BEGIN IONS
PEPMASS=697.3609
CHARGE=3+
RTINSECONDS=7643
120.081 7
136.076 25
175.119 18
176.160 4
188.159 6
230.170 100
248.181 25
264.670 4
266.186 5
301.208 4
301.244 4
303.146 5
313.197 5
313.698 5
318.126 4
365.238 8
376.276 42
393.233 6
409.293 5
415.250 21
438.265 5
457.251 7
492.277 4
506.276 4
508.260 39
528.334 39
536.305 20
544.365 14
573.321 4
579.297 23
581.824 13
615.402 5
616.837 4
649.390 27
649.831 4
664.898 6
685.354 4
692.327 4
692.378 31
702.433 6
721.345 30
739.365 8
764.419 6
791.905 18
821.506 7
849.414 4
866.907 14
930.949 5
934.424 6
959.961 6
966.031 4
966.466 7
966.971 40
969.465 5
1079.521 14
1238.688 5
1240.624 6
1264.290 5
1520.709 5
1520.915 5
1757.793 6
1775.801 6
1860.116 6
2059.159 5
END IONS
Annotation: 376.276 [y1 +K[+229.1629]], 536.305 [y2 +C[+57.0215]], 649.390 [y3 +L], 764.419 [y4 +D], 1079.521 [y7 +GEE], 791.905 [y11²⁺], 849.414 [y12²⁺ +D], 393.233 [b1 +[+229.1629]-Y], 508.260 [b2 +D], 579.297 [b3 +A], 692.378 [b4 +I], 506.276 [b6²⁺ +YR], 721.345 [b10²⁺], 365.238 [a1], 136.076 [imm(Y)], 230.170 [cleaved tag]
Likeliest peptide: [+229.1629]-YDAIYRGEEDLC[+57.0215]K[+229.1629] (high, 99%)
Theoretical neutral mass: 2089.0556 Da; Precursor mass error: +2.5 ppm; Explained intensity: 50%; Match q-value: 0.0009; Taxon: Homo sapiens; Precursor neutral mass: 2089.061 Da; Stretches of unproven order: Y5-R6, G7-E9

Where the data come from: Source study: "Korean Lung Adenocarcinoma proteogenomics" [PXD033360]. The sample is from Homo sapiens. Sample conditions: material: lung tissue; clinical group: never-smoker lung adenocarcinoma without EGFR or ALK alteration; extract: tryptic peptides, high-pH reversed-phase fraction, global proteome; fraction: 6. The proteins had been digested by trypsin. Setup: Q Exactive, HCD.